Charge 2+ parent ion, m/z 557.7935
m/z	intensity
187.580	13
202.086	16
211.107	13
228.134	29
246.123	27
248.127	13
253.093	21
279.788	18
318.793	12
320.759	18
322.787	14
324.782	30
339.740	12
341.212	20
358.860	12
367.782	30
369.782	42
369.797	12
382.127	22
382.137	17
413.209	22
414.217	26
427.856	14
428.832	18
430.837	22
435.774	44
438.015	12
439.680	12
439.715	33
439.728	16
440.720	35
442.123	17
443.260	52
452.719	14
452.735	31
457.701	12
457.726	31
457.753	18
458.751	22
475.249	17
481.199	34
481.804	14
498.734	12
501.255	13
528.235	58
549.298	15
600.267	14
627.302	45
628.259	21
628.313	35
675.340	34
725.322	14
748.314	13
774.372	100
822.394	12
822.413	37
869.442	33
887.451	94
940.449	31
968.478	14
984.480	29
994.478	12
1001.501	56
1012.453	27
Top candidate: LNLFVDHEK
ID confidence: near certain, 99%
Mods: none
Calculated mass: 1113.5819 Da
Explained intensity: 38%
Bonds covered: 7 of 8
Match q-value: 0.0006
Species: Bos taurus
Observed mass: 1113.572 Da
Order taken from the database: H7-E8
Peak assignments: 211.11 -> b2-NH3, 228.13 -> b2, 341.21 -> b3, 413.21 -> y3, 475.25 -> internal LFVD, 481.20 -> internal VDHE, 501.26 -> y8++, 528.24 -> y4, 627.30 -> y5, 774.37 -> y6, 822.41 -> b7-NH3, 869.44 -> y7-H2O, 887.45 -> y7, 968.48 -> b8, 984.48 -> y8-NH3, 1001.50 -> y8

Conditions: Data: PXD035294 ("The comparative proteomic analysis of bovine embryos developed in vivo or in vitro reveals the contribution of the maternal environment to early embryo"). Organism(s): Bos taurus. The enzyme used for digestion was trypsin. For these measurements the instrument was timsTOF.